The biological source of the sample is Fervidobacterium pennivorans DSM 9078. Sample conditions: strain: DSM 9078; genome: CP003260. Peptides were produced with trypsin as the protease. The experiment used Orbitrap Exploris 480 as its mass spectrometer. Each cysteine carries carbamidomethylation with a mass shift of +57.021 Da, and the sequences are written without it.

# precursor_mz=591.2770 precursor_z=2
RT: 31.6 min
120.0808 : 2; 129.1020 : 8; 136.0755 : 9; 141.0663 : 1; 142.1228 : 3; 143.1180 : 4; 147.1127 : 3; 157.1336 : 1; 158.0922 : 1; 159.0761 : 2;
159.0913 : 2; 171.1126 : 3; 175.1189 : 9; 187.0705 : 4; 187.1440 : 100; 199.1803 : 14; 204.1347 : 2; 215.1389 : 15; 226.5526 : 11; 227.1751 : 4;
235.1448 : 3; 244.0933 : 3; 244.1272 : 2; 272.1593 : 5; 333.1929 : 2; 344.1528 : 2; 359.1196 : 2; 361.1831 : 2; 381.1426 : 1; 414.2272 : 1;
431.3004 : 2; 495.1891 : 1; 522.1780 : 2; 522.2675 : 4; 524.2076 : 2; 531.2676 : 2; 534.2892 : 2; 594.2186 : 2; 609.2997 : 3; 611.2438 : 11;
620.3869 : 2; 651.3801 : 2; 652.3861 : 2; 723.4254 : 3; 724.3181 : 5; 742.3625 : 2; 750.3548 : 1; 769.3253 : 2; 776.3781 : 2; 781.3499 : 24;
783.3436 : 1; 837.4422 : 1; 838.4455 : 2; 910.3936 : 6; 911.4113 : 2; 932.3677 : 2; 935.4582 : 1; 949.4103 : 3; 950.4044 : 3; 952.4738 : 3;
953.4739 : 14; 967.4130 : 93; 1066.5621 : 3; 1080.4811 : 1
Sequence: TIGEGLSM[+31.9898]GER
Est. probability: 90%
Calculated mass: 1180.5394 Da
Share of listed intensity explained: 69%
Backbone bonds with an ion: 8 of 10
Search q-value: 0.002
Protein: ABC-type dipeptide transport system, periplasmic component (Ferpe_1462, H9UDD8)
Location: 381-391
Species: Fervidobacterium pennivorans
Ion assignments: 143.1180 (IG-CO internal), 158.0922 (y1-NH3), 159.0761 (GE-CO internal), 171.1126 (IG internal), 175.1189 (y1), 187.0705 (GE internal), 187.1440 (a2), 215.1389 (b2), 244.0933 (GEG internal), 272.1593 (b3), 344.1528 (y3-NH3), 361.1831 (y3), 524.2076 (y4), 594.2186 (y5-NH3), 611.2438 (y5), 724.3181 (y6), 781.3499 (y7), 910.3936 (y8), 949.4103 (y9-H2O), 967.4130 (y9)